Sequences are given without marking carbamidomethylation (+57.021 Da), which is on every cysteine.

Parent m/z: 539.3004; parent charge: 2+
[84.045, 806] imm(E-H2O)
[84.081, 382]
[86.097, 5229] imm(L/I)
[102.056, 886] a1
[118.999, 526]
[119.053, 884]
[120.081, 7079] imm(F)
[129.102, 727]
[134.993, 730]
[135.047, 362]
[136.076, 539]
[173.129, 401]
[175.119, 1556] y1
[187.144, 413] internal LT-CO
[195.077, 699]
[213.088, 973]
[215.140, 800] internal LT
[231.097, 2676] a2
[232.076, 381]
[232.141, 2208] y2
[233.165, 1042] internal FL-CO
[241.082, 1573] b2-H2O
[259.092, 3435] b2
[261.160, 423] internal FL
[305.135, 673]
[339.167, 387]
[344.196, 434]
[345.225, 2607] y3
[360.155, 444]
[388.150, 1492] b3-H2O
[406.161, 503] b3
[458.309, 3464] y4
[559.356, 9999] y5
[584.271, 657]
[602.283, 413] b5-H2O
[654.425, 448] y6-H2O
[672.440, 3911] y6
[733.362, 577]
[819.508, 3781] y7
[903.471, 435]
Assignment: EEFLTLLGR
Confidence: secure, 99%
Other possibilities: none in contention
Monoisotopic mass: 1076.5866 Da; Share of listed intensity explained: 84%; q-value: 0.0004; Organism: Saccharomyces cerevisiae; Order taken from the database: none

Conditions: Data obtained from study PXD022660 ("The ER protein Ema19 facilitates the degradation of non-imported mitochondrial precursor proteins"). Organisms in this study: Chlamydomonas reinhardtii and Saccharomyces cerevisiae. The study asks how the ER membrane protein Ema19 affects the fate of mitochondrial precursor proteins that fail to be imported in yeast. Experimental condition: material: cell lysate; medium: full medium with 2% glucose; extract: GFP-Trap co-immunoprecipitation, on-bead tryptic digest. Peptides were produced with trypsin as the protease. MS/MS acquired on Q Exactive HF. Processing: isotope clusters collapsed and converted to charge 1; other peaks left as measured.